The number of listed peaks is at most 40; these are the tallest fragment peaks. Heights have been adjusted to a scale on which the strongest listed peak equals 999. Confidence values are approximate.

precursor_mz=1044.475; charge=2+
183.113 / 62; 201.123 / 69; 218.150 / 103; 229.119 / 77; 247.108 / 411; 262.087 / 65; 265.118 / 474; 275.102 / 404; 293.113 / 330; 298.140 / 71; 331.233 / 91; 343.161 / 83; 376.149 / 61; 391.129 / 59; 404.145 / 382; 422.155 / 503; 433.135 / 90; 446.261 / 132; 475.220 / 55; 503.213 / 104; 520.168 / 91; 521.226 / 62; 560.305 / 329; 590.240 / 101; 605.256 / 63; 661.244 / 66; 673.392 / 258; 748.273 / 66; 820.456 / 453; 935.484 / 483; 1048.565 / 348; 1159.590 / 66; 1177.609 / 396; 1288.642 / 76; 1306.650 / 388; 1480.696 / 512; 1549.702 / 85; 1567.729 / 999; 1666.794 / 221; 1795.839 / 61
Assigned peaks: 218.150 -> y2+ +AK, 331.233 -> y3+ +I, 446.261 -> y4+ +D, 560.305 -> y5+ +N, 673.392 -> y6+ +L, 820.456 -> y7+ +F, 935.484 -> y8+ +D, 1048.565 -> y9+ +L, 1177.609 -> y10+ +E, 1306.650 -> y11+ +E, 1480.696 -> y12+ +C[Propionamide], 1567.729 -> y13+ +S, 1666.794 -> y14+ +V, 1795.839 -> y15+ +E, 293.113 -> b2+ +EY, 422.155 -> b3+ +E, 521.226 -> b4+ +V, 201.123 -> y2-NH3+, 1159.590 -> y10-H2O+, 1288.642 -> y11-H2O+, 275.102 -> b2-H2O+, 404.145 -> b3-H2O+, 503.213 -> b4-H2O+, 590.240 -> b5-H2O+, 265.118 -> a2+, 229.119 -> internal EV, 262.087 -> internal SC[Propionamide], 343.161 -> internal LND, 391.129 -> internal SC[Propionamide]E, 433.135 -> internal C[Propionamide]EE, 520.168 -> internal SC[Propionamide]EE
Interpretation: EYEVSC[Propionamide]EELDFLNDIAK (prob. 90%)
Chemical formula: C91H138N20O34S
Backbone bonds with an ion: 14 of 16
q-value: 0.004
Protein match: Galactokinase (galK, D8DYQ9)
Residues: 309-325
Organism: Segatella baroniae
Neutral mass: 2086.935 Da

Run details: Organism(s): Segatella baroniae B14. The digesting enzyme was trypsin. Acquired on Q Exactive HF with HCD.